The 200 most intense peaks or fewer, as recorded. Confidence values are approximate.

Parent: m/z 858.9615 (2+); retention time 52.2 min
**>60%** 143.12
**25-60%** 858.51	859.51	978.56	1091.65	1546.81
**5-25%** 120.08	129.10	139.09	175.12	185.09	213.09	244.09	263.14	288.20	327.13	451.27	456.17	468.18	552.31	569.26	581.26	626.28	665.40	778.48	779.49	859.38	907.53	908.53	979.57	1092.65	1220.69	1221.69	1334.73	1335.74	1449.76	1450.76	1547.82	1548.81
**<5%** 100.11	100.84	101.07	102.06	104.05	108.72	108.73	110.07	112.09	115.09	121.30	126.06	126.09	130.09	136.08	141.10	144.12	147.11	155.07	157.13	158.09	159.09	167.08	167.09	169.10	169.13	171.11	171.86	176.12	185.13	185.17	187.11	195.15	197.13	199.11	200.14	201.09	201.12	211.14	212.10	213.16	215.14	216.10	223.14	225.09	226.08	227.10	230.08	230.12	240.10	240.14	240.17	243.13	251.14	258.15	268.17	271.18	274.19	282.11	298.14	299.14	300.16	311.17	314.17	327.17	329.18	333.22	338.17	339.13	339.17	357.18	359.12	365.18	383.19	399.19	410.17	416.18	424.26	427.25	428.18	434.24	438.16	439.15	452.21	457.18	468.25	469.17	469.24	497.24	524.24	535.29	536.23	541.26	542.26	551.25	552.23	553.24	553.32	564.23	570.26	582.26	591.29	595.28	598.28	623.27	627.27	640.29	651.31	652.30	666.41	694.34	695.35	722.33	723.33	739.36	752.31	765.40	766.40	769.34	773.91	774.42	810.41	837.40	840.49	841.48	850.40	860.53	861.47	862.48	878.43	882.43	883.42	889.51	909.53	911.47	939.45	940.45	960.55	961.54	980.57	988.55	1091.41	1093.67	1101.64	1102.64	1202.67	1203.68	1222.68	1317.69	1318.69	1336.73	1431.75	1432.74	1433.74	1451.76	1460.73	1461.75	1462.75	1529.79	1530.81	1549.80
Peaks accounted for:
175.12,y1
288.20,y2
451.27,y3
552.31,y4
665.40,y5
778.48,y6
907.53,y7
978.56,y8
1091.65,y9
1220.69,y10
1334.73,y11
1449.76,y12
1546.81,y13
773.91,y13²⁺
171.11,b1
268.17,b2
383.19,b3
497.24,b4
626.28,b5
739.36,b6
939.45,b8
158.09,y1-NH3
271.18,y2-NH3
434.24,y3-NH3
535.29,y4-NH3
889.51,y7-H2O
960.55,y8-H2O
961.54,y8-NH3
1202.67,y10-H2O
1317.69,y11-NH3
1431.75,y12-H2O
1432.74,y12-NH3
1529.79,y13-NH3
765.40,y13-NH3²⁺
365.18,b3-H2O
722.33,b6-NH3
143.12,a1
240.17,a2
469.24,a4
598.28,a5
157.13,int. LA-CO
185.09,int. PD-CO
185.13,int. LA
197.13,int. IT-H2O
201.09,int. AE
213.09,int. PD
215.14,int. IT
216.10,int. NE-CO
226.08,int. NE-H2O
230.08,int. DN
243.13,int. EL
244.09,int. NE
314.17,int. ELA
327.13,int. PDN
339.17,int. NEL-H2O
357.18,int. NEL
359.12,int. DNE
427.25,int. LAEL
456.17,int. PDNE
569.26,int. PDNEL
640.29,int. PDNELA
102.06,Imm-E
112.09,Imm-R-NH3
136.08,Imm-Y
144.12,a1+i
176.12,y1+i
457.18,int. PDNE+i
570.26,int. PDNEL+i
666.41,y5+i
774.42,y13²⁺+i
779.49,y6+i
908.53,y7+i
909.53,y7+2i
940.45,b8+i
979.57,y8+i
980.57,y8+2i
1092.65,y9+i
1203.68,y10-H2O+i
1221.69,y10+i
1318.69,y11-NH3+i
1335.74,y11+i
1336.73,y11+2i
1433.74,y12-NH3+i
1450.76,y12+i
1451.76,y12+2i
1547.82,y13+i
1548.81,y13+2i
Best hit: (+57.02)-LPDNELAELITYIR
ID confidence: 80%
Could also be: something unlisted, 20%

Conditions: The sample was obtained from Methylomonas sp. Recorded for this sample: strain: DH-1; material: cells; medium: nitrate mineral salts medium with 20% methane. Digested with trypsin. The fragmentation method was HCD, and the measurements were made on Q Exactive Plus.